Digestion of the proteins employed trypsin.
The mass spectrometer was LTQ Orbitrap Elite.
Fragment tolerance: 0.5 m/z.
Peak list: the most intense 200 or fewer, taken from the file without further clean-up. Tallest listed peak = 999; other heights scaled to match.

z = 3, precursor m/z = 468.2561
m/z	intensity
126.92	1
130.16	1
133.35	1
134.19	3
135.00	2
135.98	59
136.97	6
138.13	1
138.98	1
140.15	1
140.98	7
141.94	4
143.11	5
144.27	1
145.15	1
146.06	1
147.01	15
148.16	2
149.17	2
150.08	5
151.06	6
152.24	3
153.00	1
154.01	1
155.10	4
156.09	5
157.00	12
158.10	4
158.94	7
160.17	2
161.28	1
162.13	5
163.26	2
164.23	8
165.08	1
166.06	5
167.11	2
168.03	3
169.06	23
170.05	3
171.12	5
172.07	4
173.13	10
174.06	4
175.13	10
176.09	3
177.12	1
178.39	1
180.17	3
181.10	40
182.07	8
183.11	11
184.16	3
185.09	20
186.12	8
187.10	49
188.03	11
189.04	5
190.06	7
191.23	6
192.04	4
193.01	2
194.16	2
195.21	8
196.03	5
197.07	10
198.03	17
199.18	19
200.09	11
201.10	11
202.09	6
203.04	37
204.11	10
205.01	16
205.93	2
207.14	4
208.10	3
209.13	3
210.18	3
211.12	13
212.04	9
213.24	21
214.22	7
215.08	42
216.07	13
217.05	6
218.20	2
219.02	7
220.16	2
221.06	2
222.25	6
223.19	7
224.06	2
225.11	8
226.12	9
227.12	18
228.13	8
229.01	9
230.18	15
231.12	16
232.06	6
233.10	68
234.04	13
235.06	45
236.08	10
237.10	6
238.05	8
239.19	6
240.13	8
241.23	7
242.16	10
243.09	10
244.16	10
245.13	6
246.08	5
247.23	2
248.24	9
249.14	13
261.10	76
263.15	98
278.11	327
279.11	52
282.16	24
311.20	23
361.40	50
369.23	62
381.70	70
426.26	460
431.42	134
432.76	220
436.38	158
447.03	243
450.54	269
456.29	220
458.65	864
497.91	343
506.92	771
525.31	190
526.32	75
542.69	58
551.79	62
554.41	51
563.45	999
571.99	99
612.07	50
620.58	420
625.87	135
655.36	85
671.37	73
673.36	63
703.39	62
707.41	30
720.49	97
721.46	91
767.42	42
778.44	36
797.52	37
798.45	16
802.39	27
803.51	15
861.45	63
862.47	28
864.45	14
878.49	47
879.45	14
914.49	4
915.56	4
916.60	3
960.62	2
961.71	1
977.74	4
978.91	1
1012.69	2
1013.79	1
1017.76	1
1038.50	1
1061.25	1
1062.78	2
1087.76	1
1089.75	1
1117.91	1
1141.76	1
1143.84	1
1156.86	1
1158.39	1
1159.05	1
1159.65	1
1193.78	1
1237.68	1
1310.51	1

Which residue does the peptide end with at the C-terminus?
R, arginine.

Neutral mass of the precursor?
1401.746 Da. Working: subtract the proton mass 1.00728 from the m/z, then multiply by 3.

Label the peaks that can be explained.
y1 at 181.10, y2 at 282.16, y3 at 369.23, y3++ at 185.09, y4 at 426.26, y5 at 525.31, y5++ at 263.15, y7++ at 361.40, y8 at 778.44, y9++ at 458.65, y10++ at 506.92, y11++ at 563.45, y12++ at 620.58, b2 at 278.11, b8 at 878.49, y7-H2O at 703.39, y10-H2O++ at 497.91, y11-H2O++ at 554.41, b2-NH3 at 261.10, b8-NH3 at 861.45, y5 isotope at 526.32, b8-NH3 isotope at 862.47, b8 isotope at 879.45

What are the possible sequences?
YNIPHGPVVGSTR[Label:13C(6)] - 99%

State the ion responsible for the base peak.
The ion y11++ accounts for m/z 563.45: the last 11 residues (IPHGPVVGSTR), charge 2+.

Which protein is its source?
Emerin (EMD, P50402), residues 19 to 31.

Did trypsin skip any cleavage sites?
No missed cleavages.

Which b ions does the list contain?
b2 and b8.